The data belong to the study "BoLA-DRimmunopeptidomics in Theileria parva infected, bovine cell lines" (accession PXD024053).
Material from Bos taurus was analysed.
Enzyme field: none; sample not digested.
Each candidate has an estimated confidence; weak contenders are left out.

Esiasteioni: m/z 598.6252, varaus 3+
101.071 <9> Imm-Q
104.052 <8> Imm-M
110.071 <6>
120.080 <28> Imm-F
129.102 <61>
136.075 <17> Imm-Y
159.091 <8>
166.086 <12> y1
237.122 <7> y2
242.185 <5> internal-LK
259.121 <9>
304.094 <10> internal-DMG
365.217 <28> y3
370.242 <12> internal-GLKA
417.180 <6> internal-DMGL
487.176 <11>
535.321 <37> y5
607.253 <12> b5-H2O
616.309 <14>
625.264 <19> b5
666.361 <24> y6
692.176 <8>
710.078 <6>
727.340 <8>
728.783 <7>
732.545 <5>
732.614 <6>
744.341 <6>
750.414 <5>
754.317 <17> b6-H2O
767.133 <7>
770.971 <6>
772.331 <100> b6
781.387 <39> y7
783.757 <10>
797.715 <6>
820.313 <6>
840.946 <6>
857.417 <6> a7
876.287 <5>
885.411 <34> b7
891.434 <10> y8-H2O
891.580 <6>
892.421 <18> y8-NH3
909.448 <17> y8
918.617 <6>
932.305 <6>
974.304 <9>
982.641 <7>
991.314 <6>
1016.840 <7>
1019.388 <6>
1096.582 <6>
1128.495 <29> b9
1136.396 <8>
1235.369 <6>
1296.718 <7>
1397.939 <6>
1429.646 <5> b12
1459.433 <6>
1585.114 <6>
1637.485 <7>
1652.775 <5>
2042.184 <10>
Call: KDMYSFLQDMGLKAF (very strong, 99%)
Modifications: none | Molecular formula: C82H124N18O23S2 | Calculated monoisotopic mass: 1792.8528 Da | Precursor error: +0.5 ppm | Matched intensity: 61% | Cleavages seen: 9 of 14 | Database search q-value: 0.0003 | Protein's organism: Bos taurus | Observed mass: 1792.854 Da | Stretches of unproven order: K1-S5, G11-L12